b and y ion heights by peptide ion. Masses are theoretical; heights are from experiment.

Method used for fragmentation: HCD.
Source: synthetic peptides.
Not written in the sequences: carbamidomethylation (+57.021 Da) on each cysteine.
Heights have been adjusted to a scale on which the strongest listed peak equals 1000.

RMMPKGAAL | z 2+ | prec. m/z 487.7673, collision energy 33
132.102|217 y1
203.139|383 y2
274.176|17 y3
288.149|126 b2
322.672|61 b5²⁺
331.198|21 y4
344.197|32 y7²⁺
351.183|192 b6²⁺
386.701|588 b7²⁺
419.189|1000 b3
422.220|215 b8²⁺
459.293|41 y5
516.242|112 b4
556.345|106 y6
644.337|583 b5
687.386|65 y7
701.359|217 b6
772.396|236 b7
818.426|11 y8
843.433|73 b8

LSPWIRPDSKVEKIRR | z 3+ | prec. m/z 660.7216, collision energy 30
175.119|796 y1
201.123|282 b2
286.703|273 y4²⁺
331.220|68 y2
351.224|46 y5²⁺
400.759|112 y6²⁺
444.304|77 y3
508.322|1000 y8²⁺
572.399|85 y4
614.362|298 y10²⁺
640.362|61 b11²⁺
692.413|95 y11²⁺
701.442|161 y5
704.883|53 b12²⁺
748.955|82 y12²⁺
768.930|62 b13²⁺
800.510|83 y6
841.994|115 y13²⁺
890.521|623 y14²⁺
903.523|467 b15²⁺
934.037|156 y15²⁺
965.520|340 b8
1180.647|80 b10

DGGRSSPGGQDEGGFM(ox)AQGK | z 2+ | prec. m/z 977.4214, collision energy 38
147.113|203 y1
173.056|10 b2
204.134|1000 y2
332.193|385 y3
386.178|204 b4
403.230|550 y4
450.202|44 b10²⁺
473.210|169 b5
507.715|74 b11²⁺
550.265|105 y5
560.242|759 b6
572.237|113 b12²⁺
600.747|91 b13²⁺
629.258|310 b14²⁺
657.295|28 b7
697.334|45 y6
697.804|25 y14²⁺
702.792|116 b15²⁺
714.317|165 b8
754.355|21 y7
771.338|177 b9
776.310|55 b16²⁺
811.377|96 y8
899.397|521 b10
919.908|86 y19²⁺
940.419|80 y9
1014.424|968 b11
1055.446|25 y10
1143.466|375 b12
1200.488|163 b13
1257.509|399 b14
1394.600|25 y14
1404.578|253 b15
1551.613|46 b16

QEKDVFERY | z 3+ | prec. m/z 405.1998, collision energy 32
182.081|264 y1
251.119|64 b4²⁺
258.108|15 b2
307.650|61 y4²⁺
338.182|292 y2
386.203|12 b3
467.225|1000 y3
478.745|23 y7²⁺
501.230|38 b4
516.759|15 b8²⁺
600.299|18 b5
614.293|900 y4
713.362|148 y5
828.389|140 y6
956.484|11 y7

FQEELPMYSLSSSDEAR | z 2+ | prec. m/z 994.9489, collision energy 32
175.119|44 y1
246.156|41 y2
276.134|197 b2
375.199|57 y3
405.177|98 b3
490.226|11 y4
534.219|97 b4
577.258|22 y5
647.304|26 b5
664.290|29 y6
671.801|21 y12²⁺
751.322|77 y7
864.406|51 y8
951.438|124 y9
1114.501|103 y10
1245.542|34 y11
1325.608|33 b11
1342.594|1000 y12
1455.678|75 y13
1584.721|37 y14
1713.764|66 y15

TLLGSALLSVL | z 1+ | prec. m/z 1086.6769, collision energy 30
215.139|239 b2
328.223|131 b3
385.245|255 b4
472.277|155 b5
543.314|1000 b6
656.398|857 b7
769.482|170 b8

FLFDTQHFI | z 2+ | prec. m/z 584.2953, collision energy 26
132.102|8 y1
261.160|438 b2
279.170|27 y2
408.228|24 b3
416.229|106 y3
445.214|47 b7²⁺
454.219|69 y7²⁺
510.761|29 y8²⁺
518.748|13 b8²⁺
523.255|22 b4
544.288|26 y4
645.336|108 y5
760.362|222 y6
889.420|94 b7
907.431|1000 y7
1020.515|90 y8
1036.489|8 b8

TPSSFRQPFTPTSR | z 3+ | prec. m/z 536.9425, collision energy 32
175.119|23 y1
199.108|99 b2
230.629|59 y4²⁺
262.151|11 y2
281.153|12 y5²⁺
286.140|11 b3
363.199|19 y3
402.704|35 b7²⁺
403.214|23 y7²⁺
451.230|10 b8²⁺
460.251|314 y4
524.764|27 b9²⁺
545.294|22 y9²⁺
561.299|133 y5
575.288|15 b10²⁺
618.828|80 y10²⁺
662.344|307 y11²⁺
676.341|16 b6
705.860|1000 y12²⁺
708.367|40 y6
754.386|241 y13²⁺
804.400|25 b7
805.420|78 y7
933.479|25 y8
1048.521|19 b9
1149.569|8 b10

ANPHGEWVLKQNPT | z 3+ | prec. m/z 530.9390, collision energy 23
120.066|8 y1
186.087|193 b2
217.118|492 y2
283.140|7 b3
331.161|24 y3
350.703|93 y6²⁺
396.675|75 b7²⁺
400.237|22 y7²⁺
420.199|32 b4
446.209|141 b8²⁺
459.220|15 y4
477.220|6 b5
493.277|6 y8²⁺
502.751|32 b9²⁺
566.799|17 b10²⁺
586.309|9 y10²⁺
587.315|188 y5
606.263|62 b6
630.828|76 b11²⁺
654.838|9 y11²⁺
687.849|1000 b12²⁺
700.399|440 y6
703.365|218 y12²⁺
760.386|11 y13²⁺
792.342|219 b7
799.467|37 y7
891.411|201 b8
1004.495|83 b9
1132.590|16 b10